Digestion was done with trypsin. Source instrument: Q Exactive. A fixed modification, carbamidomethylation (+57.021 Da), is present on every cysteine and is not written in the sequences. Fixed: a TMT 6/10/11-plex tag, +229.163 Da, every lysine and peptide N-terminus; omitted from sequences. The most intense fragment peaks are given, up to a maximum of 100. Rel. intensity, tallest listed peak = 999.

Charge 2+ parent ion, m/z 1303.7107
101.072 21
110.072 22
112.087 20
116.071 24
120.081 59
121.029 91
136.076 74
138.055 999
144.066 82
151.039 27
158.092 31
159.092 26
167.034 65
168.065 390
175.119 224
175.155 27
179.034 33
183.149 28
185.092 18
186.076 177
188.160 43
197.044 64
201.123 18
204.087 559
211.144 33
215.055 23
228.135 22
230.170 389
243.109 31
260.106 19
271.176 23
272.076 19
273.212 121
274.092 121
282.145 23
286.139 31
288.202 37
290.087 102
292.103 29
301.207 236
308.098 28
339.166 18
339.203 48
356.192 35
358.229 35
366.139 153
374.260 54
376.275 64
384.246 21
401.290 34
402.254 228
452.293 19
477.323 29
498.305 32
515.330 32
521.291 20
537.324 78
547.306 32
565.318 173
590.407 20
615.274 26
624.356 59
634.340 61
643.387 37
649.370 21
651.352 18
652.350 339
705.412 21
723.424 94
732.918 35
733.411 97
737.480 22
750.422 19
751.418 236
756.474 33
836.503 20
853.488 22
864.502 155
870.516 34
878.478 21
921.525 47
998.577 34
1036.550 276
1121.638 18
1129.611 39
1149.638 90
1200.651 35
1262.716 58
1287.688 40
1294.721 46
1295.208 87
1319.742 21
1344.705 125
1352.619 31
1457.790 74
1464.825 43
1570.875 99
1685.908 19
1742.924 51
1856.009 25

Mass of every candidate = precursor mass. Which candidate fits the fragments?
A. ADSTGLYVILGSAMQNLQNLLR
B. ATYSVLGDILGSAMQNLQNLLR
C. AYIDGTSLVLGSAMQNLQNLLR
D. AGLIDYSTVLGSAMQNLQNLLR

Answer: B, ATYSVLGDILGSAMQNLQNLLR. b and y ions matched: 19 for A, 28 for B, 17 for C and 18 for D.

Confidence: almost certain, 99%
Peaks accounted for:
- 101.072: immonium Q
- 112.087: immonium R-NH3
- 136.076: immonium Y
- 158.092: y1-NH3
- 175.119: y1
- 228.135: NL internal
- 230.170: intact tag
- 243.109: QN internal
- 260.106: MQ internal
- 271.176: y2-NH3
- 273.212: a1
- 286.139: LGD internal
- 288.202: y2
- 301.207: b1
- 356.192: QNL internal
- 374.260: a2
- 384.246: b2-H2O
- 401.290: y3
- 402.254: b2
- 498.305: y4-NH3
- 515.330: y4
- 537.324: a3
- 547.306: b3-H2O
- 565.318: b3
- 624.356: a4
- 634.340: b4-H2O
- 643.387: y5
- 652.350: b4
- 723.424: a5
- 733.411: b5-H2O
- 751.418: b5
- 756.474: y6
- 836.503: a6
- 853.488: y7-NH3
- 864.502: b6
- 870.516: y7
- 921.525: b7
- 998.577: y8
- 1036.550: b8
- 1121.638: a9
- 1129.611: y9
- 1149.638: b9
- 1200.651: y10
- 1262.716: b10
- 1287.688: y11
- 1295.208: prec-NH3++
- 1319.742: b11
- 1344.705: y12
- 1457.790: y13
- 1570.875: y14
- 1685.908: y15
- 1742.924: y16
- 1856.009: y17